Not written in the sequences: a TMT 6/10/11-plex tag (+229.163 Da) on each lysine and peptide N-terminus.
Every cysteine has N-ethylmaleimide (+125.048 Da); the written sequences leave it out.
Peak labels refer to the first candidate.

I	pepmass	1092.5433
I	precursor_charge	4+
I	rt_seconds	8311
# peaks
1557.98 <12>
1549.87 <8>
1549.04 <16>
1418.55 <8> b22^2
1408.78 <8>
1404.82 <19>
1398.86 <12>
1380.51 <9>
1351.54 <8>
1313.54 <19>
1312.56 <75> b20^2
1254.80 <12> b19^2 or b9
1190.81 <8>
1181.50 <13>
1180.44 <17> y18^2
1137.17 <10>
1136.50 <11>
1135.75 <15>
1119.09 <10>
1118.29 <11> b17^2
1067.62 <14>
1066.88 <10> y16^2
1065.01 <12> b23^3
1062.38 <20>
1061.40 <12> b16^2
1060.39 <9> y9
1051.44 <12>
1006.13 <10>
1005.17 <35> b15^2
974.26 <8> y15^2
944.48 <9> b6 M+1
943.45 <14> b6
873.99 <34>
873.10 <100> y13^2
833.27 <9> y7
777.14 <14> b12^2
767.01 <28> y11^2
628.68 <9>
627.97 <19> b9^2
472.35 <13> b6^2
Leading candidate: IMRPTDVPDQGLLCDLLWSDPDKDVQGWGENDR
Match confidence: probable
Other candidates: none
PTMs: only the fixed ones
Formula: C185[13C]8H298N48[15N]2O61S2
Precursor error: +0.8 ppm
Explained intensity: 60%
Cleavages seen: 12 of 32
Source protein: Serine/threonine-protein phosphatase PP1-alpha catalytic subunit (Ppp1ca, P62137)
Residues: 189-221
Species: Mus musculus
Neutral mass: 4366.144 Da

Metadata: Sample organism: Mus musculus. The protein sample was treated with trypsin for digestion. The mass spectrometer used was LTQ Orbitrap Velos, with CID as the fragmentation method. Expect fragment mass errors of up to 0.5 m/z.